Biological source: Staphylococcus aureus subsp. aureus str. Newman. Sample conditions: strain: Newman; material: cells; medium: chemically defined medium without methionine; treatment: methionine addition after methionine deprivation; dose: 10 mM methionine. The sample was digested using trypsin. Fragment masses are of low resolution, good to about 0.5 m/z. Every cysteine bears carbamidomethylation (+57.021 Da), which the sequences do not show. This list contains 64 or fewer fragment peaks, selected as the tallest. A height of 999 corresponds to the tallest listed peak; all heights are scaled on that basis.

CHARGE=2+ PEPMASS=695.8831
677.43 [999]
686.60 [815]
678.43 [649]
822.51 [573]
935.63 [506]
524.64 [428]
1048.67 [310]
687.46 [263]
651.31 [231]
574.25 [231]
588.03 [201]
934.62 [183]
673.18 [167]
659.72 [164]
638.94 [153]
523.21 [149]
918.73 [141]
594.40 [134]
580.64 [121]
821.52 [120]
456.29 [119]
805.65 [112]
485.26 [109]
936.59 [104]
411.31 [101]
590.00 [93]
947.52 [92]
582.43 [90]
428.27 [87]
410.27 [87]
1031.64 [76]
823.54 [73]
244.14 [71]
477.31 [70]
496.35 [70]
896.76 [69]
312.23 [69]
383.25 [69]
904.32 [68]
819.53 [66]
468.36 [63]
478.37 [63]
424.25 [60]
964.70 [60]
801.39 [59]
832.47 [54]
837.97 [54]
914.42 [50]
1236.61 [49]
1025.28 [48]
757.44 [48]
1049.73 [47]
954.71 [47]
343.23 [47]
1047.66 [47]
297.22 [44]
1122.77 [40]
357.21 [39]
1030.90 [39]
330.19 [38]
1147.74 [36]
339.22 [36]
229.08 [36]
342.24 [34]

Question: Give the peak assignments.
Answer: [(594.40, "y4"), (822.51, "y6 +NN"), (935.63, "y7 +L"), (468.36, "y7 2+"), (1048.67, "y8 +L"), (524.64, "y8 2+"), (1147.74, "y9 +V"), (574.25, "y9 2+"), (638.94, "y10 2+ +E"), (244.14, "b3 +GGE"), (343.23, "b4 +V"), (456.29, "b5 +L"), (1031.64, "y8-NH3"), (428.27, "a5"), (686.60, "precursor-H2O 2+"), (823.54, "y6 isotope"), (936.59, "y7 isotope"), (1049.73, "y8 isotope")]

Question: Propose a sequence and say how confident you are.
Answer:
1. GGEVLLNNCLK[Label:13C(6)15N(2)]R[Label:13C(6)15N(4)], 99%

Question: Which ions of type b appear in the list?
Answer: b3, b4 and b5.

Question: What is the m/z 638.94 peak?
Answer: The annotation at m/z 638.94 is y10 2+, which stands for the last 10 residues (EVLLNNCLKR), charge 2+.